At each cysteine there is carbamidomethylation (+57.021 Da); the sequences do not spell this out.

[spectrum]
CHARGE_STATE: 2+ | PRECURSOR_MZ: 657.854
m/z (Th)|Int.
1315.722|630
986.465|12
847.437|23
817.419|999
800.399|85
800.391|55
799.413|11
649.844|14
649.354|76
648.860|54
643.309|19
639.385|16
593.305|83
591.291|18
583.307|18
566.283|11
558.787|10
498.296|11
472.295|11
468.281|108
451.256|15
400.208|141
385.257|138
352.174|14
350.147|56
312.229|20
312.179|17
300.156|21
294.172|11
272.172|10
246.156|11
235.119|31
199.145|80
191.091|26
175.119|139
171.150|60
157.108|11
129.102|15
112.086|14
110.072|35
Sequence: VVLADPHDHRR [99%]
Matched intensity: 61%
Cleavages seen: 6 of 10
Organism: Streptomyces rimosus
Residues the ladder does not order: A4-D5, P6-H7, H9-R10
Peak annotations:
- y1 +R, 175.119
- y3 +HR, 468.281
- y4 +D, 583.307
- y6 +PH, 817.419
- y9^2+ +LAD, 558.787
- b2 +VV, 199.145
- b3 +L, 312.229
- b5 +AD, 498.296
- b8 +PHD, 847.437
- y1-H2O, 157.108
- y3-NH3, 451.256
- y4-NH3, 566.283
- y5-NH3^2+, 352.174
- y6-H2O, 799.413
- y6-NH3, 800.391
- y6-H2O^2+, 400.208
- y8-NH3, 986.465
- a2, 171.150
- int PH, 235.119
- int LAD, 300.156
- int DPH, 350.147
- int PHDHR, 643.309
- immonium H, 110.072
- immonium R-NH3, 112.086

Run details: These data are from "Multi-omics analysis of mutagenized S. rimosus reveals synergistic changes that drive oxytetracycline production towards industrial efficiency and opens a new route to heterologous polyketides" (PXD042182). This sample is of Streptomyces rimosus subsp. rimosus origin. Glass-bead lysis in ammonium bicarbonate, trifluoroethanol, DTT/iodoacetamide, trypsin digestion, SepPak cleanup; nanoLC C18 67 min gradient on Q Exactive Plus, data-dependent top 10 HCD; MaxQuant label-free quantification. Sample details: material: cells. Protease used: trypsin. Fragments with a clear isotope pattern were recalculated as singly charged ions.